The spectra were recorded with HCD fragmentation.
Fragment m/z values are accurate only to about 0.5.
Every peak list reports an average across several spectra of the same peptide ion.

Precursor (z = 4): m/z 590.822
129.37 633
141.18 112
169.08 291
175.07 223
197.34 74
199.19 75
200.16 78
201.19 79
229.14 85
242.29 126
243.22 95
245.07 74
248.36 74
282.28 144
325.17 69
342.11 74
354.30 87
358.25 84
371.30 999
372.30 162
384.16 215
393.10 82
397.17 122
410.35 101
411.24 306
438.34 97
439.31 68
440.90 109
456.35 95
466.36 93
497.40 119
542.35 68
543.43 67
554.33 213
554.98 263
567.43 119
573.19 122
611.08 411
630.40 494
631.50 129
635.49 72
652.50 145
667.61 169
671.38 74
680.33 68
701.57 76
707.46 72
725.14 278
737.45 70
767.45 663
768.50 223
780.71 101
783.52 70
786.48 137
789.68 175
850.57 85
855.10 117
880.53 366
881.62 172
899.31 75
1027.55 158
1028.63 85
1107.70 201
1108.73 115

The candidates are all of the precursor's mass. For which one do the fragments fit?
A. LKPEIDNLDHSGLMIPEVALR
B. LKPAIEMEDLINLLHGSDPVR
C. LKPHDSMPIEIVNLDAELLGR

LKPAIEMEDLINLLHGSDPVR, choice B.

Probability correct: 99%
Fragment assignments: 175.07 -> y1 | 371.30 -> y3 | 630.40 -> y6 | 767.45 -> y7 | 880.53 -> y8 | 440.90 -> y8(2+) | 497.40 -> y9(2+) | 1107.70 -> y10 | 554.33 -> y10(2+) | 611.08 -> y11(2+) | 667.61 -> y12(2+) | 725.14 -> y13(2+) | 789.68 -> y14(2+) | 855.10 -> y15(2+) | 242.29 -> b2 | 410.35 -> b4 | 652.50 -> b6 | 783.52 -> b7 | 1027.55 -> b9 | 354.30 -> y3-NH3 | 635.49 -> b6-NH3 | 372.30 -> y3+i | 631.50 -> y6+i | 768.50 -> y7+i | 881.62 -> y8+i | 1028.63 -> b9+i | 1108.73 -> y10+i